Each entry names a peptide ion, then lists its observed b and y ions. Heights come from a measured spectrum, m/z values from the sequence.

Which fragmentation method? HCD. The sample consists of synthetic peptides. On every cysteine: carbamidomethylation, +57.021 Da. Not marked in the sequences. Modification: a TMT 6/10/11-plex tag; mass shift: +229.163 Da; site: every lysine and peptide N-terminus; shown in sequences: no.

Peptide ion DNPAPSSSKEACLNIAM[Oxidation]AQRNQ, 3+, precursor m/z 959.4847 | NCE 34
147.0764 67 y1
261.1194 100 y2
345.1971 999 b1
417.2205 100 y3
459.2401 932 b2
545.2791 100 y4
556.2928 300 b3
616.3162 233 y5
627.3300 699 b4
671.8720 166 b9^2
736.3933 400 b10^2
771.9119 233 b11^2
811.4147 67 b6
834.3887 67 y7
851.9272 233 b12^2
898.4468 33 b7
908.4692 200 b13^2
947.4727 33 y8
965.4907 533 b14^2
1022.0327 233 b15^2
1057.5513 233 b16^2
1061.5156 33 y9
1125.5620 100 y18^2
1131.0690 33 b17^2
1209.6069 33 y20^2

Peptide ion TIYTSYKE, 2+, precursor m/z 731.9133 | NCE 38
331.2179 999 b1
444.3019 769 b2
505.3183 380 y2
607.3653 519 b3
658.3867 240 b7^2
668.3817 310 y3
708.4130 270 b4
755.4137 400 y4
795.4450 220 b5
856.4614 470 y5
958.5083 190 b6
1019.5247 509 y6
1132.6088 250 y7

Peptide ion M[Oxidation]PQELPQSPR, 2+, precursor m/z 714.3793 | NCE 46
175.1190 513 y1
272.1717 749 y2
292.6612 39 y5^2
359.2037 250 y3
377.2056 381 b1
474.2584 13 b2
487.2623 66 y4
584.3151 973 y5
602.3170 39 b3
697.3992 920 y6
731.3596 184 b4
826.4418 210 y7
844.4436 53 b5
954.5003 118 y8
1051.5531 999 y9

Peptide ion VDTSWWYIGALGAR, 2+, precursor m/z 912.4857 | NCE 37
175.1190 529 y1
246.1561 40 y2
303.1775 130 y3
329.2386 400 b1
416.2616 110 y4
444.2656 999 b2
487.2987 80 y5
544.3202 280 y6
545.3132 270 b3
632.3453 390 b4
657.4042 170 y7
818.4246 519 b5
820.4676 270 y8
1004.5039 420 b6
1006.5469 300 y9
1167.5673 260 b7
1192.6262 160 y10
1279.6582 170 y11
1280.6512 190 b8
1337.6727 90 b9
1380.7059 410 y12
1408.7098 40 b10
1495.7328 250 y13
1521.7939 10 b11
1578.8154 10 b12
1649.8525 60 b13

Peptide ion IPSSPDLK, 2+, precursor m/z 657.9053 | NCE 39
343.2543 999 b1
351.2234 50 y4^2
376.2757 330 y1
394.7394 20 y5^2
440.3070 20 b2
486.7818 30 y7^2
489.3598 609 y2
527.3391 40 b3
604.3867 50 y3
614.3711 60 b4
701.4395 340 y4
788.4716 120 y5
826.4508 100 b6
875.5035 90 y6
939.5349 10 b7
972.5563 729 y7

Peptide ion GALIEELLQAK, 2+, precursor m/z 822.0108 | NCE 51
287.1917 509 b1
358.2288 999 b2
376.2757 140 y1
447.3128 100 y2
471.3128 789 b3
575.3714 40 y3
584.3969 310 b4
688.4555 20 y4
713.4395 370 b5
842.4821 230 b6
955.5662 40 b7

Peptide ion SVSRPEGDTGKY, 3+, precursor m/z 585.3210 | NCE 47
182.0812 63 y1
317.2022 904 b1
330.2055 143 b4^2
416.2707 999 b2
443.2532 143 b6^2
503.3027 634 b3
529.2774 650 b8^2
539.3391 270 y2
596.3605 682 y3
608.3120 79 b10^2
659.4038 111 b4
697.4082 619 y4
719.3804 79 y11^2
812.4351 127 y5
869.4566 428 y6
998.4992 159 y7
1057.5476 238 b8
1095.5520 396 y8
1215.6167 143 b10

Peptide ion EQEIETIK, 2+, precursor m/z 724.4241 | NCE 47
359.2128 929 b1
376.2757 569 y1
487.2714 649 b2
489.3598 220 y2
590.4075 170 y3
616.3140 999 b3
719.4501 100 y4
729.3980 250 b4
832.5341 40 y5
858.4406 290 b5
959.4883 60 b6

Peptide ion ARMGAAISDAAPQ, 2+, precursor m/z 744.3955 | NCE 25
147.0764 40 y1
244.1292 999 y2
315.1663 60 y3
450.7680 10 b7^2
551.7975 340 b9^2
587.3160 160 b10^2
622.8346 559 b11^2
671.3610 80 b12^2
900.5287 20 b7
1102.5876 50 b9
1173.6248 50 b10
1244.6619 480 b11

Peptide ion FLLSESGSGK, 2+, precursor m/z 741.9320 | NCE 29
376.2757 140 y1
377.2386 639 b1
433.2972 200 y2
490.3227 769 b2
520.3292 100 y3
577.3507 280 y4
603.4067 789 b3
664.3827 649 y5
690.4388 270 b4
793.4253 330 y6
819.4814 460 b5
880.4573 999 y7
906.5134 210 b6
963.5349 70 b7
993.5414 559 y8
1050.5669 90 b8
1106.6255 480 y9
1107.5884 110 b9

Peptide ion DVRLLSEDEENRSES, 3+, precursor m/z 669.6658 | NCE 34
106.0499 50 y1
235.0925 20 y2
300.6870 290 b3^2
322.1245 20 y3
345.1971 999 b1
357.2290 50 b4^2
413.7710 70 b5^2
444.2656 100 b2
457.2870 70 b6^2
478.2256 40 y4
521.8083 170 b7^2
579.3218 959 b8^2
592.2686 310 y5
643.8431 360 b9^2
708.3644 360 b10^2
721.3111 150 y6
765.3859 210 b11^2
782.3659 20 y13^2
831.9001 829 y14^2
850.3537 320 y7
965.3807 150 y8
1094.4232 80 y9
1181.4553 110 y10
1294.5393 50 y11
1407.6234 50 y12

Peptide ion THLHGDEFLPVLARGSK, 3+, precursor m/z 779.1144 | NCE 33
331.2179 613 b1
359.7135 114 b4^2
376.2757 931 y1
388.2242 45 b5^2
430.7794 45 y6^2
445.7377 500 b6^2
463.3078 91 y2
468.2768 999 b2
510.2590 659 b7^2
520.3292 500 y3
528.8400 272 y8^2
581.3608 681 b3
583.7932 363 b8^2
585.3820 159 y9^2
640.3353 159 b9^2
658.9162 204 y10^2
676.4304 114 y4
688.8616 23 b10^2
718.4198 204 b4
723.4375 477 y11^2
738.3959 45 b11^2
747.4675 136 y5
780.9510 91 y12^2
809.4617 500 y13^2
860.5515 91 y6
877.9912 795 y14^2
890.4682 272 b6
908.5070 45 b14^2
934.5332 204 y15^2
959.6199 68 y7
1003.0627 136 y16^2
1019.5108 91 b7
1056.6727 795 y8
1166.5792 136 b8
1169.7567 159 y9
1279.6632 114 b9
1316.8252 114 y10
1445.8678 136 y11
1560.8947 91 y12
1617.9161 295 y13
1754.9751 136 y14

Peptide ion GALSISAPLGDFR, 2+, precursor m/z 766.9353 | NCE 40
175.1190 190 y1
287.1917 110 b1
322.1874 999 y2
358.2288 220 b2
437.2143 10 y3
471.3128 180 b3
494.2358 20 y4
558.3448 320 b4
671.4290 130 b5
704.3726 80 y6
758.4610 220 b6
775.4097 40 y7
829.4981 130 b7
862.4418 80 y8
975.5258 30 y9
1039.6349 10 b9
1062.5579 70 y10
1175.6418 30 y11
1211.6833 50 b11
1246.6790 20 y12